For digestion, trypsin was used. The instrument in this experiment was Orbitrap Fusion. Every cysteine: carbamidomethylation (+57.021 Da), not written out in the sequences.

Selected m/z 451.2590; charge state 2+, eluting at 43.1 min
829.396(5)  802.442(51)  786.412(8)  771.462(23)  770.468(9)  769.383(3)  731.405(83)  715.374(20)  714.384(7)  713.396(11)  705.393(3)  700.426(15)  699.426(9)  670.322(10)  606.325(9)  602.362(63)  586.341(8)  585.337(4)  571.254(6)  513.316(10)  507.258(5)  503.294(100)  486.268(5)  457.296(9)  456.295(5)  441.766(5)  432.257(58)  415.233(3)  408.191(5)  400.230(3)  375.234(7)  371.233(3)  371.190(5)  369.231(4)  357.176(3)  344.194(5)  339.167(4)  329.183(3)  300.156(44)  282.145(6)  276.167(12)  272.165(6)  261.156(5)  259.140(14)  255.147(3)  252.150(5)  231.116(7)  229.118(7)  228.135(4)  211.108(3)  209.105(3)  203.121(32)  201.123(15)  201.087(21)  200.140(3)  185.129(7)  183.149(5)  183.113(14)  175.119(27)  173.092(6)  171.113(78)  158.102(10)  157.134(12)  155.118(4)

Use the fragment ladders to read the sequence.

Neutral precursor mass: 900.503 Da, from m/z 451.2590 at charge 2+.

y series from the C-terminal end, starting value H2O + H+ (19.018):
y1 175.119: +156.101 = R
y2 276.167: +101.048 = T
y3 375.234: +99.067 = V
y4 432.257: +57.023 = G
y5 503.294: +71.037 = A
y6 602.362: +99.068 = V
y7 731.405: +129.043 = E
y8 802.442: +71.037 = A
MH+ exceeds the last y ion by 99.07, corresponding to V

Here is the b series, read from the N-terminus and starting from a proton (1.007):
b2 171.113: +170.106 = a gap that fits A + V, or G + L/I (order open)
b3 300.156: +129.043 = E

Spectrum assigned to VAEVAGVTR (calc. 900.503 Da).

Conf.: 0.99
Assignments: 171.113 -> b2; 173.092 -> int AE-CO; 175.119 -> y1; 183.113 -> int VT-H2O; 201.087 -> int AE; 201.123 -> int VT; 211.108 -> int EV-H2O; 228.135 -> int VAG; 229.118 -> int EV; 252.150 -> y5²⁺; 259.140 -> y2-NH3; 276.167 -> y2; 282.145 -> b3-H2O; 300.156 -> b3; 329.183 -> int AGVT; 357.176 -> int EVAG; 371.190 -> int AEVA; 375.234 -> y3; 415.233 -> y4-NH3; 432.257 -> y4; 486.268 -> y5-NH3; 503.294 -> y5; 585.337 -> y6-NH3; 602.362 -> y6; 713.396 -> y7-H2O; 714.384 -> y7-NH3; 731.405 -> y7; 802.442 -> y8
Probably mixed in: LASDIQPR, charge 2, m/z 450.25; its peaks: 185.129 -> b2; 400.230 -> y3; 513.316 -> y4; 715.374 -> y6; 786.412 -> y7